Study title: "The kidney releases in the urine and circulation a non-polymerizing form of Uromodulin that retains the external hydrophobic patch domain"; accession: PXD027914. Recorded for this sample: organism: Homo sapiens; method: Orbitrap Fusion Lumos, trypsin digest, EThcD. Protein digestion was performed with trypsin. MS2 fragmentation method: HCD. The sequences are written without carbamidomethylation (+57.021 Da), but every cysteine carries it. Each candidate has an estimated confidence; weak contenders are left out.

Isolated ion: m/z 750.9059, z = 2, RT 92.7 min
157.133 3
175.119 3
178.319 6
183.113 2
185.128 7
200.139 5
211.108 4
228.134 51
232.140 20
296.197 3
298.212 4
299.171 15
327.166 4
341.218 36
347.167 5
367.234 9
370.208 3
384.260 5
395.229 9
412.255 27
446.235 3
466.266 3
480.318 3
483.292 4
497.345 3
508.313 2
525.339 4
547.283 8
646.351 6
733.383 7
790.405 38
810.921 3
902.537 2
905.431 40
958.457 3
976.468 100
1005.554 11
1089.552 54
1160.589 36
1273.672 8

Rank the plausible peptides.
LNLAIADGSVTVDGR
Confidence: almost certain, 99%

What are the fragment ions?
157.133 [int. LA-CO] | 175.119 [y1] | 185.128 [int. LA] | 200.139 [a2] | 211.108 [b2-NH3] | 228.134 [b2] | 232.140 [y2] | 298.212 [int. LAI] | 299.171 [int. NLA] | 341.218 [b3] | 347.167 [y3] | 384.260 [a4] | 395.229 [b4-NH3] | 412.255 [b4] | 446.235 [y4] | 497.345 [a5] | 508.313 [b5-NH3] | 525.339 [b5] | 547.283 [y5] | 646.351 [y6] | 733.383 [y7] | 790.405 [y8] | 905.431 [y9] | 958.457 [y10-H2O] | 976.468 [y10] | 1089.552 [y11] | 1160.589 [y12] | 1273.672 [y13]

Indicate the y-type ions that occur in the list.
y1, y2, y3, y4, y5, y6, y7, y8, y9, y10, y11, y12 and y13.

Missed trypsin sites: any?
Zero.

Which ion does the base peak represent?
Ion: y10. m/z: 976.468. Corresponds to the last 10 residues (ADGSVTVDGR), charge 1+.

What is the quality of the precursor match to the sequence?
Theoretical m/z = 750.9045, thus error = +1.9 ppm.